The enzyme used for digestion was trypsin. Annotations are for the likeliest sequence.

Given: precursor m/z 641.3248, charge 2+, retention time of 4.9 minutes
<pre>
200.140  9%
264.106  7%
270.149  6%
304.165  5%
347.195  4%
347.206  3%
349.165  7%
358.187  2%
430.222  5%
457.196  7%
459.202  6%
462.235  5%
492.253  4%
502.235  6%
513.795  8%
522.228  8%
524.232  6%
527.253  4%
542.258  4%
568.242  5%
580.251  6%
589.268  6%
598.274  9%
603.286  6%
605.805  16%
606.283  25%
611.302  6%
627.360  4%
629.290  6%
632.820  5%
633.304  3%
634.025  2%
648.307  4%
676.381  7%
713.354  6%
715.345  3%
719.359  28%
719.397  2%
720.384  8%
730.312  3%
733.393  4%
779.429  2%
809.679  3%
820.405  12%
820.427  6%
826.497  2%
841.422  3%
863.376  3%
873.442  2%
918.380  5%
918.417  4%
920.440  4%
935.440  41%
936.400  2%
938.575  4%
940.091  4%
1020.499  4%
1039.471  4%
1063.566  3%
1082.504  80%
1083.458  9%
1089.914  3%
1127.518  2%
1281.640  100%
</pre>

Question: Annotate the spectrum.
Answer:
- 606.28: y5
- 719.36: y6 +L
- 935.44: y8 +DT
- 1082.50: y9 +F
- 605.81: y10^2+ +K
- 200.14: b2 +AK
- 347.21: b3 +F
- 462.24: b4 +D
- 1020.50: b9
- 918.42: y8-NH3
- 873.44: b8-H2O
- 502.24: b9-NH3^2+
- 632.82: precursor-NH3^2+
- 1281.64: precursor

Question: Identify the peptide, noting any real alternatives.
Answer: AKFDTLNTESR
Reliability: near certain
Close rivals: -

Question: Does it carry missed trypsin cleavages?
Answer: Missed cleavage count: 1; located after K2.

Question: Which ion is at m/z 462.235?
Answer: What appears at m/z 462.235 is b4, namely the first 4 residues (AKFD), charge 1+.

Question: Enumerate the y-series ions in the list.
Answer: y5, y6, y8, y9 and y10.